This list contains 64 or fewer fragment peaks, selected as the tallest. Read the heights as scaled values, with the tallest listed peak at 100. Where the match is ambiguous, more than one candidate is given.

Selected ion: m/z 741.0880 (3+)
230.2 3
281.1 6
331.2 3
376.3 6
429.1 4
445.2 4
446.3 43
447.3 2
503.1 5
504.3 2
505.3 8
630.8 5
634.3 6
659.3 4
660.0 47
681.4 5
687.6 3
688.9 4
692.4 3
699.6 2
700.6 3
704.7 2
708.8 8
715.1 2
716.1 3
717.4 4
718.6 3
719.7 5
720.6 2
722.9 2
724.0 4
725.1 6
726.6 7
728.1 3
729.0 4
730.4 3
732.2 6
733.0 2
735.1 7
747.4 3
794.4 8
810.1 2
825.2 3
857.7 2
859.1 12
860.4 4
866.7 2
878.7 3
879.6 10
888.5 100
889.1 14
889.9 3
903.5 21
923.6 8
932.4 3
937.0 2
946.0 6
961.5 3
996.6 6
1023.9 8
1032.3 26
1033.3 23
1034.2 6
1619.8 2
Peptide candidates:
* [TMT6plex]-TDPSSADK[TMT6plex]TLLEEK[TMT6plex] 99%
Modifications: a TMT 6/10/11-plex tag on the N-terminus, a TMT 6/10/11-plex tag on K8 and a TMT 6/10/11-plex tag on K14
Formula: C88[13C]12H168N19[15N]3O33
Calculated monoisotopic mass: 2220.2458 Da
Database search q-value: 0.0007
Protein match: GrpE protein homolog 1, mitochondrial (Grpel1, P97576)
Protein positions: 51-64
Species: Rattus norvegicus
Assignments: b1 = 331.2; y1 = 376.3; b2 = 446.3; b2 M+1 = 447.3; y2 = 505.3; b8(2+) = 630.8; y3 = 634.3; y7(2+) = 660.0; b9(2+) = 681.4; y8-NH3(2+) or y8-H2O(2+) = 708.8; b10-H2O(2+) = 729.0; y4-NH3 = 730.4; y4 = 747.4; b11(2+) = 794.4; b12(2+) = 859.1; y5 = 860.4; y12-H2O(2+) = 879.6; y12(2+) = 888.5; b7 = 903.5; b13(2+) = 923.6; y13(2+) = 946.0; y6 = 961.5

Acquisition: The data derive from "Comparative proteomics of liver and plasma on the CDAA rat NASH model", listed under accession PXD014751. The origin of the sample is Rattus norvegicus. Proteins were proteolysed with trypsin. Instrument used: Orbitrap Fusion Lumos. Fragmentation used: CID. Fragment tolerance: 0.5 m/z.